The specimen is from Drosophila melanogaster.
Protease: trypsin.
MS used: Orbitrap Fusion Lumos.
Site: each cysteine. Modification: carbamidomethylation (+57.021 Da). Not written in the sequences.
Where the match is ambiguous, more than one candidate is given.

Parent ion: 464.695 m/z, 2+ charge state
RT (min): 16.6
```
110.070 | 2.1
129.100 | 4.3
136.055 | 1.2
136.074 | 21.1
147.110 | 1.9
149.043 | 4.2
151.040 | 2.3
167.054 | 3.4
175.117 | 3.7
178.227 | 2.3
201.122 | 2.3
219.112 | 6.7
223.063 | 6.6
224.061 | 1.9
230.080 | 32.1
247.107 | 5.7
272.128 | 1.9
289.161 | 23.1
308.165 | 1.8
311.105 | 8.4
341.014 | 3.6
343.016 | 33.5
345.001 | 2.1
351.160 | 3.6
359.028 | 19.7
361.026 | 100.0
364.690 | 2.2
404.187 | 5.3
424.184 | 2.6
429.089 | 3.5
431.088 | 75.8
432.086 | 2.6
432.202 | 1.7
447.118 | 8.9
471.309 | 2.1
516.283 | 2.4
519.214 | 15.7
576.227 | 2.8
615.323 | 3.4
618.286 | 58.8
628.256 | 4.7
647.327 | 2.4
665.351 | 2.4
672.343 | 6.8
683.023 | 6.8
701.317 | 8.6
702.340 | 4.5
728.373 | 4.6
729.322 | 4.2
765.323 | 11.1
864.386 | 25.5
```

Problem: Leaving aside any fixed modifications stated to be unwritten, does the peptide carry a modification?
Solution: Yes. Modification list: oxidation on M2.

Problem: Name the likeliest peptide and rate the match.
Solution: YM[Oxidation]VDDNR (99%)

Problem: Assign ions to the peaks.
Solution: 136.074 Imm-Y, 175.117 y1, 247.107 b2-64, 289.161 y2, 311.105 b2, 404.187 y3, 519.214 y4, 576.227 b5-64, 618.286 y5, 701.317 y6-64, 765.323 y6

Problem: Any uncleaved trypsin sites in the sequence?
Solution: Zero missed sites.

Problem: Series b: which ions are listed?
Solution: b2.

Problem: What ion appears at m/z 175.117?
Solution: Assignment for m/z 175.117: y1, i.e. the last residue (R), charge 1+.

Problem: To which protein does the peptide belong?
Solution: LDLR chaperone boca (boca, Q8T9B6), residues 130 to 136.